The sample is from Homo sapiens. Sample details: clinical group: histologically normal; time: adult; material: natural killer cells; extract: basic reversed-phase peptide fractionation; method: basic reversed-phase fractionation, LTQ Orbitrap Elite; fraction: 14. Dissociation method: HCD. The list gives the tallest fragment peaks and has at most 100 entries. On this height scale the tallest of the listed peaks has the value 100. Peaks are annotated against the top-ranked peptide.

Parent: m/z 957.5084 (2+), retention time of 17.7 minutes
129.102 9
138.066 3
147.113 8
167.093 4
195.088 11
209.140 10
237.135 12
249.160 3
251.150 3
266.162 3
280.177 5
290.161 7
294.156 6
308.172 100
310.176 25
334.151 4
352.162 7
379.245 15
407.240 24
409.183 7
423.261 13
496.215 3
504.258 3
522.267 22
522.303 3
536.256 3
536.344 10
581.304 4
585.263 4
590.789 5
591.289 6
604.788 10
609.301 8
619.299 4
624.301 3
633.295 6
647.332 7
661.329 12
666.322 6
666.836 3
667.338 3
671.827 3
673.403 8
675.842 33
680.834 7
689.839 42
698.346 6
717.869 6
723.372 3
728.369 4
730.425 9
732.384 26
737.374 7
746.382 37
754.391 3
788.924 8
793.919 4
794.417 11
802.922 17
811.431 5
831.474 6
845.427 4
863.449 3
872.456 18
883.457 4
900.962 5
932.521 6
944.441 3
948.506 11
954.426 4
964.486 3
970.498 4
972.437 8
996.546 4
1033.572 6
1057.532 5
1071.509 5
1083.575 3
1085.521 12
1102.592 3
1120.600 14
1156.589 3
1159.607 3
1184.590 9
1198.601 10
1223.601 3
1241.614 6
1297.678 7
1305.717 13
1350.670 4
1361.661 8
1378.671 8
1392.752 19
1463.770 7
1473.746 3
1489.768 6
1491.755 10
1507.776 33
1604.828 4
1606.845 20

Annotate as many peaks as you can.
147.11: y1 +K
310.18: y2 +Y
423.26: y3 +I
536.34: y4 +L
673.40: y5 +H
730.43: y6 +G
831.47: y7 +T
932.52: y8 +T
1033.57: y9 +T
1120.60: y10 +S
1305.72: y12 +GK
1392.75: y13 +S
1507.78: y14 +D
754.39: y14^2
1606.85: y15 +V
872.46: y16^2 +H
900.96: y17^2 +G
308.17: b3 +IGH
407.24: b4 +V
522.27: b5 +D
609.30: b6 +S
666.32: b7 +G
794.42: b8 +K
1184.59: b12
1241.61: b13 +G
1378.67: b14 +H
689.84: b14^2
1491.76: b15 +L
746.38: b15^2
1604.83: b16 +I
802.92: b16^2
129.10: y1-18
1102.59: y10-18
1489.77: y14-18
290.16: b3-18
504.26: b5-18
591.29: b6-18
964.49: b10-18
1223.60: b13-18
680.83: b14-18^2
1473.75: b15-18
737.37: b15-18^2
793.92: b16-18^2
280.18: a3
379.25: a4
581.30: a6
1156.59: a12
1350.67: a14
1463.77: a15
948.51: parent-18^2
167.09: int(GH-28)
195.09: int(GH)
209.14: int(HV-28)
237.14: int(HV)
251.15: int(HL)
294.16: int(GHV)
352.16: int(HVD)
409.18: int(GHVD)

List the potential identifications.
IGHVDSGKSTTTGHLIYK
Confidence: 0.99

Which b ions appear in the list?
b3, b4, b5, b6, b7, b8, b12, b13, b14, b15 and b16.